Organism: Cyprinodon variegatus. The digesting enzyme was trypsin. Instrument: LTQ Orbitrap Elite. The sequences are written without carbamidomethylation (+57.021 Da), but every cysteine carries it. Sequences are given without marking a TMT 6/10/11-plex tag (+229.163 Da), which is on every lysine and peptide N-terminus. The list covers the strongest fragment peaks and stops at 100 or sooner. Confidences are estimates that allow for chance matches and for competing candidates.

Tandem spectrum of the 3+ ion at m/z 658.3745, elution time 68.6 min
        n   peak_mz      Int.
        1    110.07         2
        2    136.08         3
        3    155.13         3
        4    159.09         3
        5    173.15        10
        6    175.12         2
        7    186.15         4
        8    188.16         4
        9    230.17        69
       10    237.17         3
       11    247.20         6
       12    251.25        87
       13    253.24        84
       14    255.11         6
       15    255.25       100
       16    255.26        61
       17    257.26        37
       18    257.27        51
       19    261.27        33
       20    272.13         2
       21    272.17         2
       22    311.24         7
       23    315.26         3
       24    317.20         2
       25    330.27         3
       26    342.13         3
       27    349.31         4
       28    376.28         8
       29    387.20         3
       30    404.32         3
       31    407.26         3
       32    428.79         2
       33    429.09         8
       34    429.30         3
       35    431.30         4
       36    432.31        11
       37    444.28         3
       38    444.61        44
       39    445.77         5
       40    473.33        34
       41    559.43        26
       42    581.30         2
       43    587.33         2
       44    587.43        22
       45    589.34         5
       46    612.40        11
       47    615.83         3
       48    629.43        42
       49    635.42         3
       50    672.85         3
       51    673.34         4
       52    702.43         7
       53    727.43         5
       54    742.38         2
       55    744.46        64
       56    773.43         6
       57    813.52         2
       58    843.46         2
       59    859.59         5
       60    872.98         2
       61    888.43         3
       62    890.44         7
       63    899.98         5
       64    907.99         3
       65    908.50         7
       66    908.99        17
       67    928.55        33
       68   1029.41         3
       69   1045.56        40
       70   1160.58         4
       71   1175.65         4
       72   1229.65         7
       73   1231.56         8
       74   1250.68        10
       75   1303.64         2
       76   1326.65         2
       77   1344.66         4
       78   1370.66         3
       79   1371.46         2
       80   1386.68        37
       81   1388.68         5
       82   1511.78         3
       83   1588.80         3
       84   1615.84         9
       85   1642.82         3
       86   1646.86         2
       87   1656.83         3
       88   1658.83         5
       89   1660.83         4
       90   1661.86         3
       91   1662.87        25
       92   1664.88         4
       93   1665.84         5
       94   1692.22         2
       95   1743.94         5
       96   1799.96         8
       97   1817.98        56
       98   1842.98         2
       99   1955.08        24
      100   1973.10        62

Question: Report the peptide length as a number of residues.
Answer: The peptide is 10 residues long.

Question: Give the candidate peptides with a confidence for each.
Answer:
* KPEDWDDRPK (0.99)

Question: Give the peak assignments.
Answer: 159.09: Imm-W, 230.17: tag ion, 237.17: y2++, 342.13: internal-PED, 376.28: y1, 407.26: b3++, 473.33: y2, 559.43: a1, 587.43: b1, 612.40: y3-NH3, 629.43: y3, 672.85: b7++, 727.43: y4-NH3, 742.38: b8-NH3++, 744.46: y4, 813.52: b3, 928.55: b4, 1045.56: y6, 1160.58: y7, 1229.65: b6, 1386.68: y9, 1973.10: prec